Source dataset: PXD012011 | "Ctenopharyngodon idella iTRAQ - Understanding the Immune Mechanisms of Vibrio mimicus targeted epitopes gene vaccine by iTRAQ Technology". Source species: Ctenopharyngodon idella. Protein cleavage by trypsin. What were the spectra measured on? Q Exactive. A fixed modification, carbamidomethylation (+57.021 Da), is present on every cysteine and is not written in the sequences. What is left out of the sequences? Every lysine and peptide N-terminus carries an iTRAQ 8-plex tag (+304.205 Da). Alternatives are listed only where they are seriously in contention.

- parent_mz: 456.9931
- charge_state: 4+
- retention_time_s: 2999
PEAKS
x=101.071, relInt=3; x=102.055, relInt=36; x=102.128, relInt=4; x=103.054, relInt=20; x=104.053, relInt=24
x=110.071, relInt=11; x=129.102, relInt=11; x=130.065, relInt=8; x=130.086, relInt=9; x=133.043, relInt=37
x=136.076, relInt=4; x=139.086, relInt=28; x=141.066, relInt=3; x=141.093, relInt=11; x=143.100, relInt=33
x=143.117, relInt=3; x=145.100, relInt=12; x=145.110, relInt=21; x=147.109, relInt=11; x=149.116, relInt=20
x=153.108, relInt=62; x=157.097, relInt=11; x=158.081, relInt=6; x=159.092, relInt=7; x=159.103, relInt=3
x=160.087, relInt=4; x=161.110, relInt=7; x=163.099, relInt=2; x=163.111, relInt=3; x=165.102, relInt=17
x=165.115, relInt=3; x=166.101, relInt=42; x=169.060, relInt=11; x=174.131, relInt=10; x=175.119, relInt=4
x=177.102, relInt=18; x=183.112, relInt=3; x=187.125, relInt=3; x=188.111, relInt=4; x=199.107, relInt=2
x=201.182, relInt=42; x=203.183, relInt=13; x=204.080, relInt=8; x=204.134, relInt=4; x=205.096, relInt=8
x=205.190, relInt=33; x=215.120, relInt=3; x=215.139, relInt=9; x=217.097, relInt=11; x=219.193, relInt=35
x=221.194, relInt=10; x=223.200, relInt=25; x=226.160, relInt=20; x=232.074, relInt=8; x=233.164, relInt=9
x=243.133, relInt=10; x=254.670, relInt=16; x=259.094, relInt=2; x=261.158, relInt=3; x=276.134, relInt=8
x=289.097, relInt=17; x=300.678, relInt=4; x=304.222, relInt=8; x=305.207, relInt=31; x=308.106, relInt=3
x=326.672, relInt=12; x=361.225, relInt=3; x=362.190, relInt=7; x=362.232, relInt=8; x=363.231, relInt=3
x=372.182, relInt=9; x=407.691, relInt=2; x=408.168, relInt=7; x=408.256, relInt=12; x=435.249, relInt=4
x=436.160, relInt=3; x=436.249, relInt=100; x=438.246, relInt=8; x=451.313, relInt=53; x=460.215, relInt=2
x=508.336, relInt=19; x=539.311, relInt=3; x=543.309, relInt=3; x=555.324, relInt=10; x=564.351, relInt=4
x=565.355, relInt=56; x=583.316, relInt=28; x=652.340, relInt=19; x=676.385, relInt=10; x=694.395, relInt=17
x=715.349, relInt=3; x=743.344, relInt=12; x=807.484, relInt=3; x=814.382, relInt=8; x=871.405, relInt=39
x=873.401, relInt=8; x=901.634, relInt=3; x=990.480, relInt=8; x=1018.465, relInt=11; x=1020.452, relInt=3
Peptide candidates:
1. MFCAGFLEGGK: 99%
Modified residues: only the fixed ones
Molecular formula: C68[13C]14H129N19[15N]2O21S2
Calculated monoisotopic mass: 1823.9524 Da
Mass error: -5.0 ppm
Intensity explained: 41%
Bonds covered: 10 of 10
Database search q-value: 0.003
Protein match: trypsin (A0A219KP13)
Observed mass: 1823.943 Da
Residues the ladder does not order: none
Peaks accounted for:
- 102.055: E immonium
- 104.053: M immonium
- 133.043: C(cam) immonium
- 226.160: y1++
- 254.670: y2++
- 276.134: internal AGF
- 305.207: tag ion
- 408.256: a1
- 436.160: internal FCAG
- 436.249: b1
- 451.313: y1
- 508.336: y2
- 555.324: a2
- 565.355: y3
- 583.316: b2
- 676.385: y4-H2O
- 694.395: y4
- 715.349: a3
- 743.344: b3
- 807.484: y5
- 814.382: b4
- 871.405: b5
- 990.480: a6
- 1018.465: b6